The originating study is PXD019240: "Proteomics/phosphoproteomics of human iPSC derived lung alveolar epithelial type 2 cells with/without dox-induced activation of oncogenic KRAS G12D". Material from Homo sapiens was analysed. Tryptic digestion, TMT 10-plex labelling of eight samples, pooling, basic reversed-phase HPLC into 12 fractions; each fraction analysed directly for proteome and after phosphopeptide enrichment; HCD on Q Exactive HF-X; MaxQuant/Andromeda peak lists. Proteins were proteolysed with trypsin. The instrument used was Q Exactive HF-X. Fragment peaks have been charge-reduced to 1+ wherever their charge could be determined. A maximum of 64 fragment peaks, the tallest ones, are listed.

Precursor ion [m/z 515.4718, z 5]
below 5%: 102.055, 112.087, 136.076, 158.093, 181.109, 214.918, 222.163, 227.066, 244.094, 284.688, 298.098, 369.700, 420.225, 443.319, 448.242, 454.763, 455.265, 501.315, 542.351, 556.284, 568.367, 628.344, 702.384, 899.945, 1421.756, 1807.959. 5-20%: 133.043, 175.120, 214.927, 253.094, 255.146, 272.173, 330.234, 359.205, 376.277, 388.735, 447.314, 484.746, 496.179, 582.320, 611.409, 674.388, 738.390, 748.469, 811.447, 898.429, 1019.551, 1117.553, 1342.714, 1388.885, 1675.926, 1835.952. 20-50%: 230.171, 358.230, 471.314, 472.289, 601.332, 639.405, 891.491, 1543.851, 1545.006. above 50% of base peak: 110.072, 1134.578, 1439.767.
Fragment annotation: 175.120 [y_1 +R] | 272.173 [y_2 +P] | 359.205 [y_3 +S] | 472.289 [y_4 +L] | 601.332 [y_5 +E] | 738.390 [y_6 +H] | 369.700 [y_6²⁺] | 898.429 [y_7 +C(cam)] | 628.344 [y_8²⁺ +K(tmt)] | 1342.714 [y_9 +S] | 448.242 [y_9³⁺] | 1439.767 [y_10 +P] | 358.230 [b_1 +(tmt)-Q] | 471.314 [b_2 +L] | 568.367 [b_3 +P] | 639.405 [b_4 +A] | 388.735 [b_5²⁺ +H] | 891.491 [b_6 +D] | 1019.551 [b_7 +Q] | 1134.578 [b_8 +D] | 1675.926 [b_11 +PSK(tmt)] | 1835.952 [b_12 +C(cam)] | 158.093 [y_1-NH3] | 255.146 [y_2-NH3] | 455.265 [y_4-NH3] | 1421.756 [y_10-H2O] | 1117.553 [b_8-NH3] | 330.234 [a_1] | 443.319 [a_2] | 611.409 [a_4] | 1807.959 [a_12] | 244.094 [DQ internal] | 253.094 [HD internal] | 298.098 [C(cam)H internal] | 496.179 [HDQD internal] | 542.351 [PSK(tmt) internal] | 702.384 [PSK(tmt)C(cam) internal] | 102.055 [immonium E] | 110.072 [immonium H] | 112.087 [immonium R-NH3] | 133.043 [immonium C(cam)] | 230.171 [intact tag]
Best match: (tmt)-QLPAHDQDPSK(tmt)C(cam)HELSPR [confident]
Intensity explained: 79%
Backbone bonds with an ion: 17 of 17
Organism: Homo sapiens
Measured neutral mass: 2572.323 Da